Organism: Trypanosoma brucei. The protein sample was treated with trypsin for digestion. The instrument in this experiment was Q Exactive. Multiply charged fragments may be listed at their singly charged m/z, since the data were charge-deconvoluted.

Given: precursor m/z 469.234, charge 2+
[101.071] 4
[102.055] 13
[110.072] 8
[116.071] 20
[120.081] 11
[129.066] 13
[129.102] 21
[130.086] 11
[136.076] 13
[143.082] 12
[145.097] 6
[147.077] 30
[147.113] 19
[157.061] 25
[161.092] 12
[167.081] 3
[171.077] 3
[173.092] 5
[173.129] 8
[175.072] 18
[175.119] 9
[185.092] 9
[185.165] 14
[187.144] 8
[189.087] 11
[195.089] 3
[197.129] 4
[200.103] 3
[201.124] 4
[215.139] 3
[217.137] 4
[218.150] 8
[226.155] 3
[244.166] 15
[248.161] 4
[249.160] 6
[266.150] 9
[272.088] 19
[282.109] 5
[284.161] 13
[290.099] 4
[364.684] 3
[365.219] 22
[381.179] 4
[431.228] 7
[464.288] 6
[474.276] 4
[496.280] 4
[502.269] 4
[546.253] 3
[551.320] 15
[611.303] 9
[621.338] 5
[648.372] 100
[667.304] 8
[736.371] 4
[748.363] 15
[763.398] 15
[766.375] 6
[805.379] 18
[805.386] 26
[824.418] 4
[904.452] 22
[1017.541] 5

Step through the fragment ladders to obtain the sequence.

The precursor is at m/z 469.234, its charge is 2+, and its neutral mass is 936.453 Da.

Beginning at water plus a proton (19.018), read the y ions from the C-terminus:
y1 147.113: +128.095 = K
y2 218.150: +71.037 = A
y3 365.219: +147.069 = F
y4 464.288: +99.069 = V
y5 551.320: +87.032 = S
y6 648.372: +97.052 = P
y7 763.398: +115.026 = D
End of the y ladder to MH+: 174.06 = a mass that would fit S + S

b series, N-terminal end first, starting from the mass of a proton (1.007):
b2 175.072: +174.065 = a mass that would fit S + S
b3 290.099: +115.027 = D

The steps fix [gap 174.065]DPSVFAK, where a mass stands for residues that they leave open.

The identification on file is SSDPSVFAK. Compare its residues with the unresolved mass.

174.065: SS, 174.064 by calculation
Its calculated mass is 936.455 Da, and the precursor gives 936.453.

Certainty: confident
Peak labels:
| m/z | ion |
|---|---|
| 147.113 | y1+ |
| 218.150 | y2+ |
| 365.219 | y3+ |
| 464.288 | y4+ |
| 551.320 | y5+ |
| 648.372 | y6+ |
| 763.398 | y7+ |
| 175.072 | b2+ |
| 290.099 | b3+ |
| 129.102 | y1-H2O+ |
| 130.086 | y1-NH3+ |
| 201.124 | y2-NH3+ |
| 157.061 | b2-H2O+ |
| 272.088 | b3-H2O+ |
| 147.077 | a2+ |
| 167.081 | PS-H2O internal |
| 185.092 | PS internal |
| 266.150 | PSV-H2O internal |
| 284.161 | PSV internal |
| 431.228 | PSVF internal |
| 502.269 | PSVFA internal |
| 120.081 | imm. F |